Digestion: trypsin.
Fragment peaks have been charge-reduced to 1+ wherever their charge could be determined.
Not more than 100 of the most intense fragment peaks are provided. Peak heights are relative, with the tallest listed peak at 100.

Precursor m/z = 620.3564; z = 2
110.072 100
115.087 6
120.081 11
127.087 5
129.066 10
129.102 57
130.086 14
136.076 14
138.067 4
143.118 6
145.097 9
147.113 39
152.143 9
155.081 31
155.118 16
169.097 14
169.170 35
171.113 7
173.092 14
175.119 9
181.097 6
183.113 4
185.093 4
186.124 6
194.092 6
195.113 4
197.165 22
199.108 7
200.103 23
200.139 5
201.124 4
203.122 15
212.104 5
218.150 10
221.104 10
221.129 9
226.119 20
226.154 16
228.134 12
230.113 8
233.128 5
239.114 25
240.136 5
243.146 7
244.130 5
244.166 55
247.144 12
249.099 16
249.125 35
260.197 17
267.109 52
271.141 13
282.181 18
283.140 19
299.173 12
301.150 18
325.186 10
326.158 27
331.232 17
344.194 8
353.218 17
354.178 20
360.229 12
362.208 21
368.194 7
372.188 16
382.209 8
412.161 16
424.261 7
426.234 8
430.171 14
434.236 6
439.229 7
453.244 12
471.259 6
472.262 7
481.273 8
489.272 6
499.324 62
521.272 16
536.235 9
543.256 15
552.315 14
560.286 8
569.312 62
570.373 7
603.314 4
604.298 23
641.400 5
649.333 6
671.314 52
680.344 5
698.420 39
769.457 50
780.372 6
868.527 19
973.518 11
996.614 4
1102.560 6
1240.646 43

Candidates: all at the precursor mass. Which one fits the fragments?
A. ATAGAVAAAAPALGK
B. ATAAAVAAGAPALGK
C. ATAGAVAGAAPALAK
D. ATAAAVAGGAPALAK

(C)
Matched fragment ions of the b and y series: 9 for A, 3 for B, 13 for C and 6 for D.

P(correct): 99%
Labelled peaks: 129.102 y1-H2O, 130.086 y1-NH3, 145.097 a2, 147.113 y1, 155.081 b2-H2O, 173.092 b2, 200.103 internal AGA, 200.139 y2-H2O, 201.124 y2-NH3, 212.104 internal TAG-H2O, 218.150 y2, 226.119 b3-H2O, 228.134 internal GAV, 230.113 internal TAG, 240.136 internal AAP, 244.130 b3, 271.141 internal AGAA, 282.181 internal PAL, 283.140 b4-H2O, 299.173 internal AGAV, 301.150 b4, 331.232 y3, 344.194 a5, 353.218 internal APAL, 354.178 b5-H2O, 372.188 b5, 453.244 b6-H2O, 471.259 b6, 499.324 y5, 641.400 y7, 698.420 y8, 769.457 y9, 868.527 y10